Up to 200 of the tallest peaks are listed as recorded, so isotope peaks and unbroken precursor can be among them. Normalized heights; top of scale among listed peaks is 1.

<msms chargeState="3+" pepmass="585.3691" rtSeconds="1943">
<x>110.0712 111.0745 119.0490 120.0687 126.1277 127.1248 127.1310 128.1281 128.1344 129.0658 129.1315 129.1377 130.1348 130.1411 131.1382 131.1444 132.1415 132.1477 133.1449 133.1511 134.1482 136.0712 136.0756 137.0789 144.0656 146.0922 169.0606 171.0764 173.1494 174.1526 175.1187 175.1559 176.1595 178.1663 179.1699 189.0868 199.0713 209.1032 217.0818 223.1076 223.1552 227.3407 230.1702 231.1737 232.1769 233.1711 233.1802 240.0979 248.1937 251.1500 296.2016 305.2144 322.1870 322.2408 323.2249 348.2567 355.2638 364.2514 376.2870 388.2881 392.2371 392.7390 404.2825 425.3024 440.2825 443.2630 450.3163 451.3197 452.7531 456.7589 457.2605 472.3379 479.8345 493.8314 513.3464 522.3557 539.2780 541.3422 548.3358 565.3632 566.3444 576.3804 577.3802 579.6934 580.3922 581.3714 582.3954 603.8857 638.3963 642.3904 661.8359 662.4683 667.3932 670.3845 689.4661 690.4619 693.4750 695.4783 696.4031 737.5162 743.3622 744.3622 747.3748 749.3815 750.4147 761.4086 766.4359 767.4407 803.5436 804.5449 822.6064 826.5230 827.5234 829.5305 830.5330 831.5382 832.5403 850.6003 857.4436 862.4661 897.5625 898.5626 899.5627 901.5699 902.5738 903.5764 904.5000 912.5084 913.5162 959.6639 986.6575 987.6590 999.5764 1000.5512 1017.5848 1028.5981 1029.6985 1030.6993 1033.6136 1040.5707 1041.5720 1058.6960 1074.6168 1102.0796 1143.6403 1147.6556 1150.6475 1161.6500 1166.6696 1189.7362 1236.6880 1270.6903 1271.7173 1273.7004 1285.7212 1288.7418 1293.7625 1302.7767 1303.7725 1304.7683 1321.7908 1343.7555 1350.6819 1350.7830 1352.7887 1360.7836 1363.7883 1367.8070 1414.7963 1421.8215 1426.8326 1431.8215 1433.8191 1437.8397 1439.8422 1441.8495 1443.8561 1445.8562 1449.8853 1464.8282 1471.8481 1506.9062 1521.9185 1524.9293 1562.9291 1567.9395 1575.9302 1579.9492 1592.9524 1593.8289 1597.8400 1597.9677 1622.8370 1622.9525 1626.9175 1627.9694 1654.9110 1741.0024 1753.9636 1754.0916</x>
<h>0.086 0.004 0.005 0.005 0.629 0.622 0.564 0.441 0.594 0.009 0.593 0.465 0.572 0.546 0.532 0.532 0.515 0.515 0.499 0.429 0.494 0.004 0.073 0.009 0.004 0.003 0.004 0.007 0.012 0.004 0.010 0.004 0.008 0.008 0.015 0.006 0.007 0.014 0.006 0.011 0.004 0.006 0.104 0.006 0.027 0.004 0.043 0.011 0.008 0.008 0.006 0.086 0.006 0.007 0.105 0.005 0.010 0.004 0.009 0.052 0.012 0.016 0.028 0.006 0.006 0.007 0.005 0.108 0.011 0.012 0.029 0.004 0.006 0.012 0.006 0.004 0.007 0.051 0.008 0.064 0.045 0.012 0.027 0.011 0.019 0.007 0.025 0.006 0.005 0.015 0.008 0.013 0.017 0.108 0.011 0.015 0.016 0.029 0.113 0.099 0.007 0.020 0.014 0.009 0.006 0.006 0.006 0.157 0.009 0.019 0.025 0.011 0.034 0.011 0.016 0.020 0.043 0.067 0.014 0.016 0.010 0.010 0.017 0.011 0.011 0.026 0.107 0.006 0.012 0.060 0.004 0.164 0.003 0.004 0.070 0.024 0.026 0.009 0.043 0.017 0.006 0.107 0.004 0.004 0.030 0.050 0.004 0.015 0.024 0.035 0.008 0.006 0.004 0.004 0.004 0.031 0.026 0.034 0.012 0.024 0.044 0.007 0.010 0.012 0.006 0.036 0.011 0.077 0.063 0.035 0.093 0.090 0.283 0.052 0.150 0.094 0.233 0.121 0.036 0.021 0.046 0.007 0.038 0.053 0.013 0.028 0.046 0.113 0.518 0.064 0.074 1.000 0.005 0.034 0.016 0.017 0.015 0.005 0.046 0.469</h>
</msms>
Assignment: (tmtpro)-K(tmtpro)LHAMNK(tmtpro)
Posterior probability: 0.99
PTMs: a TMTpro tag on the N-terminus, a TMTpro tag on K1 and a TMTpro tag on K7 | Elemental formula: C60[13C]21H139N15[15N]6O18S | Precursor error: +0.0 ppm | Explained intensity: 65% | Bonds covered: 6 of 6 | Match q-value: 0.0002 | Precursor neutral mass: 1753.085 Da
Fragment ions:
126.1277	reporter ion
127.1248	reporter ion
128.1344	reporter ion
129.1315	reporter ion
130.1348	reporter ion
127.1310	reporter ion
130.1411	reporter ion
131.1444	reporter ion
131.1382	reporter ion
132.1415	reporter ion
132.1477	reporter ion
133.1449	reporter ion
134.1482	reporter ion
1754.0916	precursor
129.1377	reporter ion
128.1281	reporter ion
133.1511	reporter ion
987.6590	b3
767.4407	y4
696.4031	y3
451.3197	y1
904.5000	y5
1058.6960	b4
737.5162	b1
305.2144	intact tag
110.0712	imm(H)
1017.5848	y6
850.6003	b2
565.3632	y2
959.6639	a3
1189.7362	b5
822.6064	a2
452.7531	y5 2+
579.6934	precursor-NH3 3+
1030.6993	a4
548.3358	y2-NH3
750.4147	y4-NH3
111.0745	imm(H) 13C
1000.5512	y6-NH3

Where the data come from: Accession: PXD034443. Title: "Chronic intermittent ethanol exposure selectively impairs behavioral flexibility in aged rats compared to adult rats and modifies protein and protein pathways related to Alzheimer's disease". Derived from Rattus norvegicus. Peptides were produced with trypsin as the protease. The experiment used Q Exactive HF as its mass spectrometer.